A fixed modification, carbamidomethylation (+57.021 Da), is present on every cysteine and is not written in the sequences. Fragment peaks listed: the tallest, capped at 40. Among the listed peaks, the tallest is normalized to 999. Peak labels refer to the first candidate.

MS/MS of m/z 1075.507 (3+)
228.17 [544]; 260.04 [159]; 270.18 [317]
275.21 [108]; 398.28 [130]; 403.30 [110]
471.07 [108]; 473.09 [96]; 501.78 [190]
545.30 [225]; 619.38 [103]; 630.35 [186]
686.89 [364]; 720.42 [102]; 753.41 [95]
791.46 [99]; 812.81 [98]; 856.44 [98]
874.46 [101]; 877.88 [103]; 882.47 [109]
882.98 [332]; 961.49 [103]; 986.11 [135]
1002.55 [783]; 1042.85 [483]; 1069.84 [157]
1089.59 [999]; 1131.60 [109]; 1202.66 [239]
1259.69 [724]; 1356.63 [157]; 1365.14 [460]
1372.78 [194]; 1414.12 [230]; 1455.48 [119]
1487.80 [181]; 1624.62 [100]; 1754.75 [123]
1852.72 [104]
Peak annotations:
y2: 275.21
y3: 403.30
y5: 619.38
y6: 720.42
y7: 791.46
y9: 1002.55
y9^2+: 501.78
y10: 1089.59
y10^2+: 545.30
y11: 1202.66
y12: 1259.69
y12^2+: 630.35
y13: 1372.78
y13^2+: 686.89
y14: 1487.80
y25^2+: 1414.12
b3: 270.18
b4: 398.28
b7: 753.41
b14: 1624.62
b14^2+: 812.81
b16: 1852.72
y25-H3PO4^2+: 1365.14
b16-H3PO4: 1754.75
b16-H3PO4^2+: 877.88
parent-H3PO4^3+: 1042.85
parent-NH3^3+: 1069.84
VK internal: 228.17
ID: GIVKPEESET(+79.97)DEDDLDLGISPNATSEKKK
Conf.: 50%
Runners-up: GIVKPEES(+79.97)ETDEDDLDLGISPNATSEKKK (45%)
Localization is not certain.
Source protein: Transcription termination factor MTERF9, chloroplastic (MTERF9, Q9FM80)
Protein positions: 122-150

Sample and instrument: This one is from Arabidopsis thaliana. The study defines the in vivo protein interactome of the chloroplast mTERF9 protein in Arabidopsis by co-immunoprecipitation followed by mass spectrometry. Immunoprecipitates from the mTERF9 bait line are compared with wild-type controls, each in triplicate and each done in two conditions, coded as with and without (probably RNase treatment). The peptides were measured on Q Exactive.